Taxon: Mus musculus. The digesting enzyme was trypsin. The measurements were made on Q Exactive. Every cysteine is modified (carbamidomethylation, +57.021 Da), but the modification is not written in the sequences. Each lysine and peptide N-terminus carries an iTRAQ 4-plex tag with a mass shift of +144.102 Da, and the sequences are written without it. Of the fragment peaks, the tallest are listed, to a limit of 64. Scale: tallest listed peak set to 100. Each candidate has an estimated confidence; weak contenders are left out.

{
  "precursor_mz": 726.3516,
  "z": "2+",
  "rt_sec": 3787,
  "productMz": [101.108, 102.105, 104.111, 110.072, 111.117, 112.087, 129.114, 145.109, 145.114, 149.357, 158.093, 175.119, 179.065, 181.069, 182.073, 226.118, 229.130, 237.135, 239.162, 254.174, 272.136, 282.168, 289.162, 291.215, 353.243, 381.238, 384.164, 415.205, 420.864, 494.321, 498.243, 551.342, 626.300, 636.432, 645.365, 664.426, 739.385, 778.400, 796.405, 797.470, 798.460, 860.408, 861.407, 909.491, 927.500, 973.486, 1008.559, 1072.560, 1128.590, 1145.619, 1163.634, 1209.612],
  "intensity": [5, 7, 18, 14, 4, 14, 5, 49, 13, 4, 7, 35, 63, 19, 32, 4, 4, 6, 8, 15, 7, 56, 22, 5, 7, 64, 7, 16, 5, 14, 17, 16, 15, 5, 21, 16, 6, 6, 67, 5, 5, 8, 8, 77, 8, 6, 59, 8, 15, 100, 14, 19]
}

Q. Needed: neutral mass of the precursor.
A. With 1.00728 as the proton mass, (m/z − 1.00728) × 2 = 1450.689 Da.

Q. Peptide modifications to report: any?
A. Yes, specifically oxidation on M7 and phosphorylation on S9.

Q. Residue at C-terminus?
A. Arginine, written R.

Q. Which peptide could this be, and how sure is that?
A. HVIGLQM(ox)GS(ph)NR (near certain)

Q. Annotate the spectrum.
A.
110.072 H immonium
112.087 R-NH3 immonium
129.114 R immonium
145.109 whole tag
158.093 y1-NH3
175.119 y1
254.174 a1
272.136 y2-NH3
282.168 b1
289.162 y2
353.243 a2
381.238 b2
415.205 y4-H3PO4
494.321 b3
551.342 b4
636.432 a5
664.426 b5
860.408 y8-H3PO4
861.407 y8-H3PO4 13C
973.486 y9-H3PO4
1072.560 y10-H3PO4